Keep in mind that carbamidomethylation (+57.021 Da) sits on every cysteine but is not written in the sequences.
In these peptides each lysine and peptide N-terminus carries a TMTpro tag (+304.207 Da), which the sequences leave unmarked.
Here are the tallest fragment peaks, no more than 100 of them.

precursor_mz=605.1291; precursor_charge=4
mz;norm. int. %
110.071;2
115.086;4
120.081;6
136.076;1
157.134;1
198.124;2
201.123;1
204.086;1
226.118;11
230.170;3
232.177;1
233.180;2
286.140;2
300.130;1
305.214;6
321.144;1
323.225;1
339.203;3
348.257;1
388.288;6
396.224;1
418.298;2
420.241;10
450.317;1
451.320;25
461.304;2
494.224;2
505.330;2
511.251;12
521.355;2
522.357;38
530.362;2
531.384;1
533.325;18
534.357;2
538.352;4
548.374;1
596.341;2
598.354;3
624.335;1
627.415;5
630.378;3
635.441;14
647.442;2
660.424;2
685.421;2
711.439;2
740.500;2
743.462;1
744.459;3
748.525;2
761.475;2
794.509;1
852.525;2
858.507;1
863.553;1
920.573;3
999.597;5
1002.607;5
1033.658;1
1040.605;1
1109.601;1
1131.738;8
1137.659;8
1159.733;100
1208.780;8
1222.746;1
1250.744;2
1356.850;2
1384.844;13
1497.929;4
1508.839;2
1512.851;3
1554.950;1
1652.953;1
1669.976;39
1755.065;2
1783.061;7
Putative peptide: DLPPKPQLGDLLAK
Conf.: secure
Mods: only the fixed ones
Molecular formula: C93[13C]21H192N20[15N]6O29
Error: -0.1 ppm
Explained intensity: 76%
Precursor neutral mass: 2416.487 Da
Residues the ladder does not order: P4-K5, P6-Q7
Assigned peaks: 198.124 int PQ-CO, 226.118 int PQ, 286.140 int LGD, 305.214 tag ion, 339.203 int PQL, 396.224 int PQLG, 420.241 b_1, 451.320 y_1, 505.330 a_2, 511.251 int PQLGD, 522.357 y_2, 530.362 int PK, 533.325 b_2, 624.335 int PQLGDL, 627.415 int PPK, 630.378 b_3, 635.441 y_3, 740.500 int LPPK, 748.525 y_4, 852.525 int PPKPQ, 863.553 y_5, 920.573 y_6, 1033.658 y_7, 1131.738 a_5, 1159.733 b_5, 1356.850 a_7, 1384.844 b_7, 1497.929 b_8, 1554.950 b_9, 1652.953 b_10-NH3, 1669.976 b_10, 1755.065 a_11, 1783.061 b_11

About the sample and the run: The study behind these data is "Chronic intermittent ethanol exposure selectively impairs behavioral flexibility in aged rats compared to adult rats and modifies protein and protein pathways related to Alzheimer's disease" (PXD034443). Sample: Rattus norvegicus. The sample: material: hippocampus; time: aged (70 weeks old at start); tmt mix: ethanol gavage and water gavage rats; fraction: 14. Enzyme: trypsin. Mass spectrometer used: Q Exactive HF.